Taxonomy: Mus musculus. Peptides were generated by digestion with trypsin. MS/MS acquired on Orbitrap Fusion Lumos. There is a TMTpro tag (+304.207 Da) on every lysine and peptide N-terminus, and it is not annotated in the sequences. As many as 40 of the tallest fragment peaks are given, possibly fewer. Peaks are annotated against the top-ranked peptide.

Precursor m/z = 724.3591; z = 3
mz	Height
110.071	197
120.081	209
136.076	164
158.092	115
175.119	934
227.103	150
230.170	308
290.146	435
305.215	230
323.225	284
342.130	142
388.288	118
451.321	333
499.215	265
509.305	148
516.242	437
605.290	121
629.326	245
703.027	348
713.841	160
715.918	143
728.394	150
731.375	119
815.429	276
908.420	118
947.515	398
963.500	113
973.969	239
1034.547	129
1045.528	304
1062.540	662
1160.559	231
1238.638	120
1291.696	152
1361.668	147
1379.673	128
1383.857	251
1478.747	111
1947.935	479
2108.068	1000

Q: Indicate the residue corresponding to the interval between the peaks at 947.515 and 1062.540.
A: The distance between the peaks is 115.025, which fits the residue mass of aspartate (D), 115.027.

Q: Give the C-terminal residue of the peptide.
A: R (arginine).

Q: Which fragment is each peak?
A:
  175.12 y1
  290.15 y2
  516.24 y4
  629.33 y5
  728.39 y6
  815.43 y7
  947.52 b5
  1062.54 b6
  605.29 b7++
  158.09 y1-NH3
  499.22 y4-NH3
  1045.53 y9-CH4SO
  1160.56 y10-CH4SO
  1379.67 b9-CH4SO
  1478.75 b10-CH4SO
  1034.55 a6
  703.03 p-CH4SO+++
  227.10 int(PE)
  342.13 int(PED)
  120.08 F immonium
  305.22 cleaved tag

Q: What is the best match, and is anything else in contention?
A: RLEEDDM(ox)FSVLPEDR (high)

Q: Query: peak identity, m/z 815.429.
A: It is y7 at m/z 815.429: the last 7 residues (SVLPEDR), charge 1+.